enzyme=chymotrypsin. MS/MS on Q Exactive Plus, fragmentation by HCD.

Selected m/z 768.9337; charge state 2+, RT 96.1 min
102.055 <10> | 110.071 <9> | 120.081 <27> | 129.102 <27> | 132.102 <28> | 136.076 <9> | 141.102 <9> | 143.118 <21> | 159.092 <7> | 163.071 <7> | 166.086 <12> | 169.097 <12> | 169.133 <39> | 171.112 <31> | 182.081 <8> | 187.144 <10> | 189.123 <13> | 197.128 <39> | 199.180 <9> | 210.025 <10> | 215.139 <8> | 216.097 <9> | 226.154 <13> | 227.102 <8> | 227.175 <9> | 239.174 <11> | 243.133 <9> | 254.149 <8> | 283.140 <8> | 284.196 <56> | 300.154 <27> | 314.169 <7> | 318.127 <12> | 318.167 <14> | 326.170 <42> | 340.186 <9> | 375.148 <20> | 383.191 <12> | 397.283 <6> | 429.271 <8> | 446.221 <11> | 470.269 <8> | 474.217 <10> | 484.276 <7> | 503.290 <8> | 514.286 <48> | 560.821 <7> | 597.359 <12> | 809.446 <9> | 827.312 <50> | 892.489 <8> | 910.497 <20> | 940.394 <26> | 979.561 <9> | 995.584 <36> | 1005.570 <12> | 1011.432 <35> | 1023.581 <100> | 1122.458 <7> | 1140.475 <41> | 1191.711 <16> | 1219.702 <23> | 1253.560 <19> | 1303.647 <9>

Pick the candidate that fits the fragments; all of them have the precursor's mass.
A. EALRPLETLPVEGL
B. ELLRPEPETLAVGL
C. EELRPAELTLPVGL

Answer: A
Matched b and y ions per candidate: 11 for A, 3 for B and 2 for C.

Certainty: 99%
Fragment ions:
y1: 132.102
y2: 189.123
y3: 318.167
y5: 514.286
b3: 314.169
b4: 470.269
b7: 809.446
b8: 910.497
b9: 1023.581
b10²⁺: 560.821
b11: 1219.702
y2-H2O: 171.112
y3-H2O: 300.154
b8-H2O: 892.489
b9-H2O: 1005.570
b9-H2O²⁺: 503.290
a1: 102.055
a9: 995.584
a11: 1191.711
internal-PVE: 326.170
internal-PLE: 340.186
internal-PVEG: 383.191